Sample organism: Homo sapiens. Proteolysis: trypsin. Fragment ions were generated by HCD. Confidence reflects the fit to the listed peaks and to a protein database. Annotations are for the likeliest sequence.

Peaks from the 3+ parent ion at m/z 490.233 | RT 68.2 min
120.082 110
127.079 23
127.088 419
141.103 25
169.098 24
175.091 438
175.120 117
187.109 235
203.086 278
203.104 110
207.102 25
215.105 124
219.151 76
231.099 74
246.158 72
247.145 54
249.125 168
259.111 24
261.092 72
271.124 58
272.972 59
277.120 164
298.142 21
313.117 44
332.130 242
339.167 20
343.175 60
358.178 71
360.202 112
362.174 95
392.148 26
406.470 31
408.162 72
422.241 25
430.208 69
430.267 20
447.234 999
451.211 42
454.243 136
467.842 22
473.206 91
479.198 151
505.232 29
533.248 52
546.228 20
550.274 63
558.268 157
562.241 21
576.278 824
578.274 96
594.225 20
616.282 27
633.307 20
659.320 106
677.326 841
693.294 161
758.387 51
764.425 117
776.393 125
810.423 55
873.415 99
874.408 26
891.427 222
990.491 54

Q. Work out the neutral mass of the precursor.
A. 1467.677 Da = 3 × (m/z − 1.00728).

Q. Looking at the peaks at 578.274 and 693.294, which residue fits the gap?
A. Spacing 115.020 -> aspartate (D), residue mass 115.027.

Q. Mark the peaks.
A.
y1	175.120
y2	246.158
y3	360.202
y4	447.234
y5	576.278
y6	677.326
y6(2+)	339.167
y7	776.393
y8	891.427
y9	990.491
b2	203.086
b3	332.130
b4	479.198
b5	578.274
b6	693.294
y3-NH3	343.175
y4-NH3	430.208
y5-H2O	558.268
y6-H2O	659.320
y7-H2O	758.387
y8-H2O	873.415
a2	175.091
a5	550.274
internal VD-CO	187.109
internal TE-CO	203.104
internal VD	215.105
internal FV-CO	219.151
internal TE	231.099
internal FV	247.145
internal EF-CO	249.125
internal EF-H2O	259.111
internal ME	261.092
internal EF	277.120
internal FVD	362.174
internal MEF	408.162
Imm-F	120.082

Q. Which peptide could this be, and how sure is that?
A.
1. AMEFVDVTESNAR (prob. 99%)

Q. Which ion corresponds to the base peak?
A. The m/z 447.234 peak is y4, meaning the last 4 residues (SNAR), charge 1+.